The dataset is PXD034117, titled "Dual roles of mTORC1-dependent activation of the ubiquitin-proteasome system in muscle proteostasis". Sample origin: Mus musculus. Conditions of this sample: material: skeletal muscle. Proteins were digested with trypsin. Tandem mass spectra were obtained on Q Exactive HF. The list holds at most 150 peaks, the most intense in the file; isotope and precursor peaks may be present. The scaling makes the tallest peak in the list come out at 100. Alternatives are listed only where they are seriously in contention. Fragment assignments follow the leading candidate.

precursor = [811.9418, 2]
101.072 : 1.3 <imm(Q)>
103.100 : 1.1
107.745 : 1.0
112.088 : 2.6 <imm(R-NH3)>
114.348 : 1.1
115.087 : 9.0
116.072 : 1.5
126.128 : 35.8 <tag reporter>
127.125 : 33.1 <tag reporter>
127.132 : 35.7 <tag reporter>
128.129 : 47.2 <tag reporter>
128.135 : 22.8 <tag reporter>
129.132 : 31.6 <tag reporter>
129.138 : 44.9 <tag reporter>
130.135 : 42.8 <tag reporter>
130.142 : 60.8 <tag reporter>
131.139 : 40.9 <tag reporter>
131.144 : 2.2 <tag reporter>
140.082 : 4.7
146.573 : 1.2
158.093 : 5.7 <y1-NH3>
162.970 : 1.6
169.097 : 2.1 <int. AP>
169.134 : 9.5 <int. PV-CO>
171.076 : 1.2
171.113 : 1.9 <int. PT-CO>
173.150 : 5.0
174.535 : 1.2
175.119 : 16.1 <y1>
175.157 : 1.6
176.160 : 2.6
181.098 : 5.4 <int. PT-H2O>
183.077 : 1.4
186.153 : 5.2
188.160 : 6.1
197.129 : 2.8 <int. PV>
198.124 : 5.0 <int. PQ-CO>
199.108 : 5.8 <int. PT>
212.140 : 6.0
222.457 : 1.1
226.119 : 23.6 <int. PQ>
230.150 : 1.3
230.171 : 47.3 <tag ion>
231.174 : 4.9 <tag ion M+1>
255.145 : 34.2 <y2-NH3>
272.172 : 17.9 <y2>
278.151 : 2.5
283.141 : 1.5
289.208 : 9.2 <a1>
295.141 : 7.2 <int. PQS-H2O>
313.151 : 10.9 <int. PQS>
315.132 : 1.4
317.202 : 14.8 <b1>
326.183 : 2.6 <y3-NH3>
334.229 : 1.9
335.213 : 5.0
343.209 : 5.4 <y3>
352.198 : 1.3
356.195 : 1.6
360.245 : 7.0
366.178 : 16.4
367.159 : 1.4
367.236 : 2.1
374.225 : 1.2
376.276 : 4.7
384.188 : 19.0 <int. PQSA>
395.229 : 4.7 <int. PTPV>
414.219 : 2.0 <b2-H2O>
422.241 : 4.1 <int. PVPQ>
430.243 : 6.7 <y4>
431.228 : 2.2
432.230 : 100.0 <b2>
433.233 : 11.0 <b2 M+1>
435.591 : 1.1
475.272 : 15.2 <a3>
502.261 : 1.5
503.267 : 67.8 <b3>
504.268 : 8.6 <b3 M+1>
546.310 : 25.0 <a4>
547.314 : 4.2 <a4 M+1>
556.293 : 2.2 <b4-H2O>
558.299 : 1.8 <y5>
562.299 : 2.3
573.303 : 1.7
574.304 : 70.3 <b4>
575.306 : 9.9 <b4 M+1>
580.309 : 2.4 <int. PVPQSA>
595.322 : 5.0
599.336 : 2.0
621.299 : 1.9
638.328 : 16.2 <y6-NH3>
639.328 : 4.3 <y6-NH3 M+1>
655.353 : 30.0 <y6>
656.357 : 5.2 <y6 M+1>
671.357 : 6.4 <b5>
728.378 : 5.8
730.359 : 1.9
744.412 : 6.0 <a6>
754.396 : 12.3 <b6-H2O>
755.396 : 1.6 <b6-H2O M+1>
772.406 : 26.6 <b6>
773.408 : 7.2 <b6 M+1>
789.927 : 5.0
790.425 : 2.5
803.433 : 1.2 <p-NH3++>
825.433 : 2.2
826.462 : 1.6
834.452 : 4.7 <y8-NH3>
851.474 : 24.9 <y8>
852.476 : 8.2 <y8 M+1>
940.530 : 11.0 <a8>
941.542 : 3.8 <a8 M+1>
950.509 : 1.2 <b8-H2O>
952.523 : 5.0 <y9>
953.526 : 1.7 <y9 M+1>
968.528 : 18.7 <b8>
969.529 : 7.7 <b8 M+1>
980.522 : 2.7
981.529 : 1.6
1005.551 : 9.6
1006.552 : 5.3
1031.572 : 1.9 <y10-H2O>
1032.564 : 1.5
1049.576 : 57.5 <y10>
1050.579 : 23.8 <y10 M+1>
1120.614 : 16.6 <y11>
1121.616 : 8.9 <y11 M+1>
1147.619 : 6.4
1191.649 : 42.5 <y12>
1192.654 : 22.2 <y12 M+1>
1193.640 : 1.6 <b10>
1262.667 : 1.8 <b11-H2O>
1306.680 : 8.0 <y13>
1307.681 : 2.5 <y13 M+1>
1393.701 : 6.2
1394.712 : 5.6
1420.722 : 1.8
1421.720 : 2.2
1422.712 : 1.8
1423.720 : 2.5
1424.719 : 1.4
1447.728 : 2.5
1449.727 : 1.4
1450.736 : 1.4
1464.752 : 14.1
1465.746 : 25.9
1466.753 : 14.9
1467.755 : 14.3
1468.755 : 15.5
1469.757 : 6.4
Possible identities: {"[TMT6plex]-SDAAPTPVPQSAPR": "99%"}
PTMs: a TMT 6/10/11-plex tag on the N-terminus
Bonds covered: 12 of 13
Measured neutral mass: 1621.869 Da